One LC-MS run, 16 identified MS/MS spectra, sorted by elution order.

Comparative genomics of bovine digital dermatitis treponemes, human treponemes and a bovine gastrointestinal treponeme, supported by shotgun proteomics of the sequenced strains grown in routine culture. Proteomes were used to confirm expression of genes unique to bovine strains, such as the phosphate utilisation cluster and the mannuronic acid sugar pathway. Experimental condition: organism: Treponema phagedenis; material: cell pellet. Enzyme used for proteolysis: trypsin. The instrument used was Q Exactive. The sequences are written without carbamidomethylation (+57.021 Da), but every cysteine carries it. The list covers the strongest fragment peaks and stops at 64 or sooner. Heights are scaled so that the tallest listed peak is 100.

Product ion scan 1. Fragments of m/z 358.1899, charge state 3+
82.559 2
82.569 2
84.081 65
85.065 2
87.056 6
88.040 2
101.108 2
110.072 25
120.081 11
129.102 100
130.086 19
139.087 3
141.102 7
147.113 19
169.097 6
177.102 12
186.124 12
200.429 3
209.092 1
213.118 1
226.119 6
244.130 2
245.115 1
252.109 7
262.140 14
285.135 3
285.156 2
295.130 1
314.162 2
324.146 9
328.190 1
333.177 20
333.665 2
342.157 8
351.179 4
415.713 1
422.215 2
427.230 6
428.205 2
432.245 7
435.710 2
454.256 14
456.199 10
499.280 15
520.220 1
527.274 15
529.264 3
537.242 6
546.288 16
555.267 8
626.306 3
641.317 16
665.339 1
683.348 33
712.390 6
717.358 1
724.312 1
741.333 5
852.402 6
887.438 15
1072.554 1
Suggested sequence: GKGFHNVADK
Est. probability: 99%
Cleavages seen: 8 of 9
Explained peaks: {"84.081": "imm(K-NH3)", "87.056": "imm(N)", "88.040": "imm(D)", "101.108": "imm(K)", "110.072": "imm(H)", "120.081": "imm(F)", "129.102": "y1-H2O", "130.086": "y1-NH3", "147.113": "y1", "169.097": "b2-NH3", "186.124": "b2", "226.119": "b3-NH3", "244.130": "y2-H2O", "245.115": "y2-NH3", "252.109": "internal HN", "262.140": "y2", "285.135": "internal FH", "285.156": "internal NVA", "333.177": "y3", "333.665": "y6-NH3^2+", "342.157": "internal GFH", "351.179": "internal HNV", "415.713": "y7^2+", "422.215": "internal HNVA", "432.245": "y4", "435.710": "y8-NH3^2+", "456.199": "internal GFHN", "499.280": "a5", "527.274": "b5", "529.264": "y5-NH3", "546.288": "y5", "641.317": "b6", "665.339": "y6-H2O", "683.348": "y6", "887.438": "y8", "1072.554": "precursor"}

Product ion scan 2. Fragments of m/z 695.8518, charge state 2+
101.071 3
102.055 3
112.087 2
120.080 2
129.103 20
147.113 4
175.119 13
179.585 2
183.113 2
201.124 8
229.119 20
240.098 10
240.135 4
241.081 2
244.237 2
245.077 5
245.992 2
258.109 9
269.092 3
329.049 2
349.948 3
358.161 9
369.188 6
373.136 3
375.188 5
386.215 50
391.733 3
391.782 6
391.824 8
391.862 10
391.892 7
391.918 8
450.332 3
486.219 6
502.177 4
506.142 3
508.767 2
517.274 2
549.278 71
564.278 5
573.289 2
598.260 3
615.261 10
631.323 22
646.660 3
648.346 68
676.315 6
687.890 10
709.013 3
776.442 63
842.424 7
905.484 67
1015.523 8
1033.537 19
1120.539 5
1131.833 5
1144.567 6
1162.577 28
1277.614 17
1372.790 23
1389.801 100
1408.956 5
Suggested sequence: LDEQEKVYPNR
Est. probability: 99%
Cleavages seen: 9 of 10
Explained peaks: {"101.071": "imm(Q)", "102.055": "imm(E)", "112.087": "imm(R-NH3)", "175.119": "y1", "201.124": "a2", "229.119": "b2", "240.098": "internal EQ-H2O", "245.077": "internal DE", "258.109": "internal EQ", "358.161": "b3", "369.188": "y3-NH3", "373.136": "internal DEQ", "386.215": "y3", "486.219": "b4", "502.177": "internal DEQE", "508.767": "y8-NH3^2+", "517.274": "y8^2+", "549.278": "y4", "615.261": "b5", "631.323": "y5-NH3", "648.346": "y5", "776.442": "y6", "842.424": "b7", "905.484": "y7", "1015.523": "y8-H2O", "1033.537": "y8", "1144.567": "y9-H2O", "1162.577": "y9", "1277.614": "y10"}

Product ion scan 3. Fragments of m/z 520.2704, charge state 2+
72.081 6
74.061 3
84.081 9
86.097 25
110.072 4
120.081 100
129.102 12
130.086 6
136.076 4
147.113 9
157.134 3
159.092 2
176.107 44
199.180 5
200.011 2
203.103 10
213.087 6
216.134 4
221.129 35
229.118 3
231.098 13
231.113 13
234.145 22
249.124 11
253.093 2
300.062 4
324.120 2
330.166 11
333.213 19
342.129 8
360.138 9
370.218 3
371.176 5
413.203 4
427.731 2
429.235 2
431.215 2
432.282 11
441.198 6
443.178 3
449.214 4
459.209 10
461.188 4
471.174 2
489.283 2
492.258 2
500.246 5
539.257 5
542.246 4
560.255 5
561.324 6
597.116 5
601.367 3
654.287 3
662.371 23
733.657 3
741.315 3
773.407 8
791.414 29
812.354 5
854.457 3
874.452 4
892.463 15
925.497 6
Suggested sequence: FTETEVVSK
Est. probability: 99%
Cleavages seen: 8 of 8
Explained peaks: {"72.081": "imm(V)", "74.061": "imm(T)", "84.081": "imm(K-NH3)", "120.081": "imm(F)", "129.102": "y1-H2O", "130.086": "y1-NH3", "147.113": "y1", "203.103": "internal TE-CO", "213.087": "internal TE-H2O", "216.134": "y2-H2O", "221.129": "a2", "229.118": "internal EV", "231.098": "internal TE", "231.113": "b2-H2O", "234.145": "y2", "249.124": "b2", "330.166": "internal TEV", "333.213": "y3", "342.129": "internal ETE-H2O", "360.138": "internal ETE", "429.235": "internal TEVV", "432.282": "y4", "459.209": "internal ETEV", "461.188": "internal TETE", "561.324": "y5", "662.371": "y6", "773.407": "y7-H2O", "791.414": "y7", "874.452": "y8-H2O", "892.463": "y8"}

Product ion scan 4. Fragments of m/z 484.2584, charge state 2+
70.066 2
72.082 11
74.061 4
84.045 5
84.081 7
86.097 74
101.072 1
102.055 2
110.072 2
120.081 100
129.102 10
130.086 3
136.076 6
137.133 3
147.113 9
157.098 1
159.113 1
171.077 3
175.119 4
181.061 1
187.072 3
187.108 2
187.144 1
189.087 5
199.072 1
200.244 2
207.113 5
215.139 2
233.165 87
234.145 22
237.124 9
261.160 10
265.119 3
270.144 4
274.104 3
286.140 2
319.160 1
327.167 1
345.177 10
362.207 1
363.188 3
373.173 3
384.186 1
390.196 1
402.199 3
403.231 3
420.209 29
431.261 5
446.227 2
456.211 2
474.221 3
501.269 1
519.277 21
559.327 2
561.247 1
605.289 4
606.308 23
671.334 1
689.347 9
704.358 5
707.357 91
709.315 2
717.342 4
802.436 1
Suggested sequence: FITSVGESK
Est. probability: 99%
Cleavages seen: 7 of 8
Explained peaks: {"72.082": "imm(V)", "74.061": "imm(T)", "84.045": "imm(E-H2O)", "84.081": "imm(K-NH3)", "86.097": "imm(L/I)", "102.055": "imm(E)", "120.081": "imm(F)", "129.102": "y1-H2O", "130.086": "y1-NH3", "147.113": "y1", "157.098": "internal VG", "159.113": "internal SV-CO", "171.077": "internal TS-H2O", "187.072": "internal GE", "187.108": "internal SV", "187.144": "internal IT-CO", "189.087": "internal TS", "215.139": "internal IT", "233.165": "a2", "234.145": "y2", "261.160": "b2", "274.104": "internal GES", "286.140": "internal VGE", "345.177": "y3-H2O", "362.207": "b3", "363.188": "y3", "373.173": "internal SVGE", "402.199": "y4-H2O", "420.209": "y4", "501.269": "y5-H2O", "519.277": "y5", "606.308": "y6", "689.347": "y7-H2O", "707.357": "y7", "802.436": "y8-H2O"}

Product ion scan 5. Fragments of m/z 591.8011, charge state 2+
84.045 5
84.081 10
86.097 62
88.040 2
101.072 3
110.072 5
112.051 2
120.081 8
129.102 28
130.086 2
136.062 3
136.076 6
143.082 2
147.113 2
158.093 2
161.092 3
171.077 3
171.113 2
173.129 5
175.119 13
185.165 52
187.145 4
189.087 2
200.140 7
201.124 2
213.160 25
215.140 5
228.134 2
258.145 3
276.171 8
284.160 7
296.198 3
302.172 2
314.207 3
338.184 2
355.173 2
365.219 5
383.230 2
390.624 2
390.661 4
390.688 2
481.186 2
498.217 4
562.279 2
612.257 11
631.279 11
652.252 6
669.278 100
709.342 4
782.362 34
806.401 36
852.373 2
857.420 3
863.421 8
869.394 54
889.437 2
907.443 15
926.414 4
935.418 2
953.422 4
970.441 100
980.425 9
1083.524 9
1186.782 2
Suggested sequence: VLTSIGNCYR
Est. probability: 99%
Cleavages seen: 9 of 9
Explained peaks: {"86.097": "imm(L/I)", "136.076": "imm(Y)", "158.093": "y1-NH3", "161.092": "internal TS-CO", "171.077": "internal TS-H2O", "171.113": "internal IG", "173.129": "internal SI-CO", "175.119": "y1", "185.165": "a2", "187.145": "internal LT-CO", "189.087": "internal TS", "201.124": "internal SI", "213.160": "b2", "215.140": "internal LT", "258.145": "internal SIG", "284.160": "internal LTS-H2O", "296.198": "b3-H2O", "302.172": "internal LTS", "314.207": "b3", "338.184": "y2", "383.230": "b4-H2O", "481.186": "y3-NH3", "498.217": "y3", "612.257": "y4", "652.252": "y5-NH3", "669.278": "y5", "782.362": "y6", "852.373": "y7-NH3", "869.394": "y7", "953.422": "y8-NH3", "970.441": "y8", "1083.524": "y9"}

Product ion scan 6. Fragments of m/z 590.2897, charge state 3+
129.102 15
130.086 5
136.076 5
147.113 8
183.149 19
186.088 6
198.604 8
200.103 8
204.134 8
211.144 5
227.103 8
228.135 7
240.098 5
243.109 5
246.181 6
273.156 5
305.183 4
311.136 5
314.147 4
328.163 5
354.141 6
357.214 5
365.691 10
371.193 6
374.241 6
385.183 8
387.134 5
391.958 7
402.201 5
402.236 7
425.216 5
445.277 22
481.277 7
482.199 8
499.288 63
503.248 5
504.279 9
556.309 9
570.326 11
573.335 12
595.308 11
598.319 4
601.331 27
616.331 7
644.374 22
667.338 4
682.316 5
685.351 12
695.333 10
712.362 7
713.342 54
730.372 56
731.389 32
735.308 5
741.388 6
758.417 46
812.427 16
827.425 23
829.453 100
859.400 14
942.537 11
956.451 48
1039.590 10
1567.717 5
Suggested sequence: EQNQVTIPECAPPTGK
Est. probability: 99%
Cleavages seen: 8 of 15
Explained peaks: {"129.102": "y1-H2O", "130.086": "y1-NH3", "147.113": "y1", "204.134": "y2", "240.098": "b2-H2O", "305.183": "y3", "354.141": "b3-H2O", "387.134": "internal PEC", "402.236": "y4", "481.277": "y5-H2O", "482.199": "b4-H2O", "499.288": "y5", "570.326": "y6", "682.316": "b6-H2O", "859.400": "y8", "956.451": "y9"}

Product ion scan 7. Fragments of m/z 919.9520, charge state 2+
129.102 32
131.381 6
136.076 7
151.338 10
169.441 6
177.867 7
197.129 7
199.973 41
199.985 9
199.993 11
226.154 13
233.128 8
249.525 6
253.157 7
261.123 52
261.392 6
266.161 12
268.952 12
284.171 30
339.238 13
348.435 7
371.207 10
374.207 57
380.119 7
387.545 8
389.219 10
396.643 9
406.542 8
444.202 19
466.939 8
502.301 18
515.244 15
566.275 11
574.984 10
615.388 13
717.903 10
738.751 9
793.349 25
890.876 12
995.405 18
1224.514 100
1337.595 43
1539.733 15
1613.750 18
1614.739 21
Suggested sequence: KPYLITQSDFMACHK
Est. probability: 99%
Cleavages seen: 9 of 14
Explained peaks: {"129.102": "y1-H2O", "136.076": "imm(Y)", "226.154": "b2", "233.128": "internal PY-CO", "261.123": "internal PY", "266.161": "y2-H2O", "284.171": "y2", "371.207": "b3-H2O", "374.207": "internal PYL", "389.219": "b3", "444.202": "y3", "502.301": "b4", "515.244": "y4", "615.388": "b5", "793.349": "y6", "995.405": "y8", "1224.514": "y10", "1337.595": "y11", "1613.750": "y13", "1614.739": "y13 isotope"}

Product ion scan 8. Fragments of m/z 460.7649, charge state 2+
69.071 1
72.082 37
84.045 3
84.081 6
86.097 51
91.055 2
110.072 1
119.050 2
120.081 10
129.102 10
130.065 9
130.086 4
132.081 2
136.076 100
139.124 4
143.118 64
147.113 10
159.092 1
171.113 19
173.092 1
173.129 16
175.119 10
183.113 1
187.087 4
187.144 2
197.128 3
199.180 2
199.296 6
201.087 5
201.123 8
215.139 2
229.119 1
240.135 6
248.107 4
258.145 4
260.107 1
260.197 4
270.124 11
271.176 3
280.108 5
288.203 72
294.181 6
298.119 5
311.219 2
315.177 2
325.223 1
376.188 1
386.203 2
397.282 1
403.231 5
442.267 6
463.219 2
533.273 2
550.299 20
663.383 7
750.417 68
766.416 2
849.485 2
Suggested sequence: AVSLFDIR
Est. probability: 99%
Cleavages seen: 7 of 7
Explained peaks: {"72.082": "imm(V)", "86.097": "imm(L/I)", "120.081": "imm(F)", "143.118": "a2", "171.113": "b2", "173.129": "internal SL-CO", "175.119": "y1", "183.113": "internal SL-H2O", "201.123": "internal SL", "229.119": "internal DI", "240.135": "b3-H2O", "258.145": "b3", "271.176": "y2-NH3", "288.203": "y2", "376.188": "internal LFD", "386.203": "y3-NH3", "403.231": "y3", "463.219": "internal SLFD", "533.273": "y4-NH3", "550.299": "y4", "663.383": "y5", "750.417": "y6", "849.485": "y7"}

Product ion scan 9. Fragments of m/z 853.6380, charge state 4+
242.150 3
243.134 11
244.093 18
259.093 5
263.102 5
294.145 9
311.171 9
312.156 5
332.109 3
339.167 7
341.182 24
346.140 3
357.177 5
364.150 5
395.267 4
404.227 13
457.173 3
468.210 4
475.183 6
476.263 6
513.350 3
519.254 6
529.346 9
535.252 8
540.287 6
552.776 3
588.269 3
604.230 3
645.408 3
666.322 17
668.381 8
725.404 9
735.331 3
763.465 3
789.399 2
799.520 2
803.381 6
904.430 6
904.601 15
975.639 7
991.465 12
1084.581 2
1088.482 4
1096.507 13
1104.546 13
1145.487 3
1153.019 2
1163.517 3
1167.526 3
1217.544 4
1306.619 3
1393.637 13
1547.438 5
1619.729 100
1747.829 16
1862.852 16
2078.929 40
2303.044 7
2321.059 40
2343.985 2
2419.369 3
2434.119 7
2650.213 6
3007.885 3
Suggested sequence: ENIEEFDTIEITDDKPESSDLSTHFDTQR
Est. probability: 99%
Cleavages seen: 17 of 28
Explained peaks: {"243.134": "internal IE", "244.093": "b2", "259.093": "internal EE", "263.102": "internal FD", "332.109": "internal TDD", "339.167": "b3-H2O", "341.182": "internal DKP", "346.140": "internal FDT-H2O", "357.177": "b3", "364.150": "internal FDT", "404.227": "y3", "468.210": "b4-H2O", "519.254": "y4", "552.776": "y9^2+", "666.322": "y5", "803.381": "y6", "904.430": "y7", "991.465": "y8", "1088.482": "b19-NH3^2+", "1096.507": "y19^2+", "1104.546": "y9", "1393.637": "y12", "1619.729": "y14", "1747.829": "y15", "1862.852": "y16", "2078.929": "y18", "2303.044": "y20-H2O", "2321.059": "y20", "2650.213": "y23"}

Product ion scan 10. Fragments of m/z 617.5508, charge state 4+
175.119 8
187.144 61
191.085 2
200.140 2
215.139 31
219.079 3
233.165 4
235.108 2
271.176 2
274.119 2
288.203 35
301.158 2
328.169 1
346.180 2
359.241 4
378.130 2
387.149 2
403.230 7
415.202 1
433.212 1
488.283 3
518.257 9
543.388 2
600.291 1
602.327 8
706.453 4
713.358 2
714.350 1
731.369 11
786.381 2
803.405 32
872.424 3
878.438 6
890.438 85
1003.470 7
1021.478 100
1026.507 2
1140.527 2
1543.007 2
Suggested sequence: IFDDLHSEKELDFFENEALR
Est. probability: 90%
Cleavages seen: 8 of 19
Explained peaks: {"175.119": "y1", "233.165": "a2", "271.176": "y2-NH3", "288.203": "y2", "359.241": "y3", "488.283": "y4", "602.327": "y5", "713.358": "y6-H2O", "731.369": "y6", "786.381": "b13-H2O^2+", "878.438": "y7", "1140.527": "y9"}
Probable second peptide in the scan: TLMSWVDDIR (2+), giving b2 215.139, b3 346.180, y3 403.230, b4 433.212, y4 518.257, y6 803.405, y7 890.438, y8 1021.478

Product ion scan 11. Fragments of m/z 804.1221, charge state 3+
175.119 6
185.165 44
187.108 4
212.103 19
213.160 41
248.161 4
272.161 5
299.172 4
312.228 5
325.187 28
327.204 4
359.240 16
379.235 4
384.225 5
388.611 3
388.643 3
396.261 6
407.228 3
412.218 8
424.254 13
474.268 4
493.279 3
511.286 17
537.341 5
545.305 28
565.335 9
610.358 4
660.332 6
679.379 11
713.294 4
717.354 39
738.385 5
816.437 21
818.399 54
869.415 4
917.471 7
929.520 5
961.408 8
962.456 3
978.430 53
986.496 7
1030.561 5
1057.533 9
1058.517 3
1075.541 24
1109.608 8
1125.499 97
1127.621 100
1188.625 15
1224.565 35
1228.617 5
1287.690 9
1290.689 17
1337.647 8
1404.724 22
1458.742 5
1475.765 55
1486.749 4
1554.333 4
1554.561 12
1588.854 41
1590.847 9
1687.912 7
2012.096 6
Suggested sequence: IVVSPNLVIANYPTLHNFGLTK
Est. probability: 99%
Cleavages seen: 16 of 21
Explained peaks: {"185.165": "a2", "187.108": "internal VS", "212.103": "internal PN", "213.160": "b2", "248.161": "y2", "272.161": "internal GLT", "299.172": "internal IAN", "312.228": "b3", "325.187": "internal PNL", "327.204": "internal NLV", "412.218": "internal SPNL", "424.254": "internal PNLV", "537.341": "internal PNLVI", "565.335": "y5", "610.358": "b6", "679.379": "y6", "738.385": "y13^2+", "816.437": "y7", "929.520": "y8", "1030.561": "y9", "1109.608": "y10-H2O", "1127.621": "y10", "1290.689": "y11", "1404.724": "y12", "1458.742": "y13-NH3", "1475.765": "y13", "1588.854": "y14", "1687.912": "y15", "2012.096": "y18"}
Probable second peptide in the scan: INKDEGFISALVFCTGDADIAR (3+), giving y1 175.119, y3 359.240, y4 474.268, y5 545.305, y6 660.332, y7 717.354, y8 818.399, b8 917.471, y9 978.430, b10 1075.541, y10 1125.499, b11 1188.625, y11 1224.565, b12 1287.690, y12 1337.647

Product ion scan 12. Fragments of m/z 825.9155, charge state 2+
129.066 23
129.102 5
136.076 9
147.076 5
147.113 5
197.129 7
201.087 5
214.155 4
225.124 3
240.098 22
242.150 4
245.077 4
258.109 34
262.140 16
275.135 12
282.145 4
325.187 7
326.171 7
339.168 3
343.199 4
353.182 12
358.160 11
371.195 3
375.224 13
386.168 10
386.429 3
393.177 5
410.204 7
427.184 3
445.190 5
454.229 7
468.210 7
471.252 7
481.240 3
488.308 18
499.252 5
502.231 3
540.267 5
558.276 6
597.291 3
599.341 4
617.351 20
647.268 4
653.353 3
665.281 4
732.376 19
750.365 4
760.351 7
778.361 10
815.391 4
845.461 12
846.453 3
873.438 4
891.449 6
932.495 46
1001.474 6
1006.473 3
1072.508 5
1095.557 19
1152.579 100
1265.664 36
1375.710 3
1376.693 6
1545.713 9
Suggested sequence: GAEQLGYSLDELLDK
Est. probability: 99%
Cleavages seen: 13 of 14
Explained peaks: {"129.066": "b2", "129.102": "y1-H2O", "136.076": "imm(Y)", "147.113": "y1", "201.087": "internal AE", "214.155": "internal QL-CO", "240.098": "b3-H2O", "242.150": "internal QL", "245.077": "internal DE", "258.109": "b3", "262.140": "y2", "353.182": "internal EQL-H2O", "358.160": "internal LDE", "371.195": "internal EQL", "375.224": "y3", "386.168": "b4", "445.190": "internal SLDE", "481.240": "b5-H2O", "488.308": "y4", "499.252": "b5", "599.341": "y5-H2O", "617.351": "y5", "732.376": "y6", "845.461": "y7", "932.495": "y8", "1095.557": "y9", "1152.579": "y10", "1265.664": "y11", "1375.710": "y12-H2O", "1376.693": "y12-NH3"}

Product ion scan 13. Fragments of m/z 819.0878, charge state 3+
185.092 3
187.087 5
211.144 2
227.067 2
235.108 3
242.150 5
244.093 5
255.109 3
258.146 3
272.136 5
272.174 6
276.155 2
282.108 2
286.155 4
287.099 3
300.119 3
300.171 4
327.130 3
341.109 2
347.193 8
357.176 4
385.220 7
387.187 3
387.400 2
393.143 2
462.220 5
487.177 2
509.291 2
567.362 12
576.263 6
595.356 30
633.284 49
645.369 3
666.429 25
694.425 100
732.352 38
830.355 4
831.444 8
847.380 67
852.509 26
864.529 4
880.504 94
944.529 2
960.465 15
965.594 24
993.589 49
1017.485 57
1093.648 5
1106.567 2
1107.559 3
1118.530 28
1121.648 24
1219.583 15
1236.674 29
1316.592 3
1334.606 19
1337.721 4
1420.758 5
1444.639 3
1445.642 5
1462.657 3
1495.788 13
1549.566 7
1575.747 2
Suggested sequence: DRIPIVWLQDTTGIDVGNDAEK
Est. probability: 99%
Cleavages seen: 18 of 21
Explained peaks: {"211.144": "internal IP", "242.150": "internal LQ", "244.093": "internal QD", "255.109": "b2-NH3", "258.146": "y2-H2O", "272.136": "b2", "272.174": "internal WL-CO", "276.155": "y2", "286.155": "internal VW", "287.099": "internal GND", "300.171": "internal WL", "347.193": "y3", "357.176": "internal LQD", "385.220": "b3", "387.187": "internal TGID", "462.220": "y4", "567.362": "a5", "576.263": "y5", "595.356": "b5", "633.284": "y6", "666.429": "a6", "694.425": "b6", "732.352": "y7", "830.355": "y8-NH3", "847.380": "y8", "852.509": "a7", "880.504": "b7", "960.465": "y9", "965.594": "a8", "993.589": "b8", "1017.485": "y10", "1093.648": "a9", "1118.530": "y11", "1121.648": "b9", "1219.583": "y12", "1236.674": "b10", "1316.592": "y13-H2O", "1334.606": "y13", "1337.721": "b11", "1420.758": "b12-H2O", "1445.642": "y14-NH3", "1462.657": "y14", "1495.788": "b13", "1575.747": "y15"}

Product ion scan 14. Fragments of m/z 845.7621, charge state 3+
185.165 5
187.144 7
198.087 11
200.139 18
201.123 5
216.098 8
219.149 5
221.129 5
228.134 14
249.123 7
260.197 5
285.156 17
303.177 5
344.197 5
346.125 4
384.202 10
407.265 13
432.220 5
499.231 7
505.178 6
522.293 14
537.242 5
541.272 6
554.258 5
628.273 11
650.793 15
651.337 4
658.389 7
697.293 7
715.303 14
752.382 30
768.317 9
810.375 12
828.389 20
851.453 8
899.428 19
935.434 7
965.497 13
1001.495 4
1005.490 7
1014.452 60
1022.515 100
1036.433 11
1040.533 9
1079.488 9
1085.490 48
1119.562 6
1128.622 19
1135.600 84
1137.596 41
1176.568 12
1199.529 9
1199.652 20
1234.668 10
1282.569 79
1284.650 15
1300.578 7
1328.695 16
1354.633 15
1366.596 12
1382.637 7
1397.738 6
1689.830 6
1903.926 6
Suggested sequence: FVHDESLADANTVIGNVTEDFIK via the M+1 peak
Est. probability: 90%
Cleavages seen: 19 of 22
Explained peaks: {"198.087": "internal NT-H2O", "201.123": "internal SL", "216.098": "internal NT", "219.149": "a2", "260.197": "y2", "285.156": "internal IGN", "346.125": "internal TED", "384.202": "b3", "407.265": "y3", "499.231": "b4", "522.293": "y4", "628.273": "b5", "650.793": "b12^2+", "651.337": "y5", "697.293": "b6-H2O", "715.303": "b6", "752.382": "y6", "810.375": "b7-H2O", "828.389": "b7", "851.453": "y7", "899.428": "b8", "965.497": "y8", "1005.490": "y9-NH3", "1014.452": "b9", "1022.515": "y9", "1085.490": "b10", "1135.600": "y10", "1199.529": "b11", "1234.668": "y11", "1282.569": "b12-H2O", "1300.578": "b12", "1689.830": "y16-NH3"}

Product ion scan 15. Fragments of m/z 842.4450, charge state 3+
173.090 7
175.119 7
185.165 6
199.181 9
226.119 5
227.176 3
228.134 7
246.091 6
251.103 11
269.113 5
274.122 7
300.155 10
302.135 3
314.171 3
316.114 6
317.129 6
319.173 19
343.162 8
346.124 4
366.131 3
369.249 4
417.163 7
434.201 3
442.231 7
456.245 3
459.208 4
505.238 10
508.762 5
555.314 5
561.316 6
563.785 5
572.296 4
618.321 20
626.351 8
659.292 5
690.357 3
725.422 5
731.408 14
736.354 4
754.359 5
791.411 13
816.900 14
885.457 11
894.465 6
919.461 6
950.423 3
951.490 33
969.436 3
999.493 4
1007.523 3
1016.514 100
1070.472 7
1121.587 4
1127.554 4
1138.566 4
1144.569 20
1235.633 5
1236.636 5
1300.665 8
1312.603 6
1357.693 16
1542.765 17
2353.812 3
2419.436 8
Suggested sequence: VLDGAVAVLCAVGGVQPQTETVWR
Est. probability: 99%
Cleavages seen: 13 of 23
Explained peaks: {"175.119": "y1", "185.165": "a2", "228.134": "internal GAV", "343.162": "internal DGAV", "456.245": "b5", "508.762": "y8^2+", "555.314": "b6", "561.316": "y4", "563.785": "y9-H2O^2+", "626.351": "b7", "690.357": "y5", "725.422": "b8", "791.411": "y6", "919.461": "y7", "999.493": "y8-NH3", "1016.514": "y8", "1127.554": "y9-NH3", "1144.569": "y9", "1300.665": "y11", "1357.693": "y12"}

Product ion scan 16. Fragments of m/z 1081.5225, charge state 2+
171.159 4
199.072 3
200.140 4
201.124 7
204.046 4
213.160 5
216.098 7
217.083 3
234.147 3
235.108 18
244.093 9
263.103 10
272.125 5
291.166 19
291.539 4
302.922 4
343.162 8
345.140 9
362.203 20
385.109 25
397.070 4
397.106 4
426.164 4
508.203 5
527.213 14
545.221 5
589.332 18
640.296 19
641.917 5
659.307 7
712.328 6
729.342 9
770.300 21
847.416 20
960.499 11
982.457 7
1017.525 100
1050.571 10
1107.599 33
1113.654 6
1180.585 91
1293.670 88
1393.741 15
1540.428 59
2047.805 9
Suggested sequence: DFYTNEVLYGLEENLAGSK
Est. probability: 99%
Cleavages seen: 13 of 18
Explained peaks: {"213.160": "internal VL", "216.098": "internal TN", "234.147": "y2", "235.108": "a2", "244.093": "internal NE", "263.103": "b2", "291.166": "y3", "343.162": "internal NEV", "345.140": "internal TNE", "362.203": "y4", "426.164": "b3", "508.203": "internal YTNE", "527.213": "b4", "589.332": "y6", "770.300": "b6", "847.416": "y8", "960.499": "y9", "982.457": "b8", "1017.525": "y10", "1180.585": "y11", "1293.670": "y12"}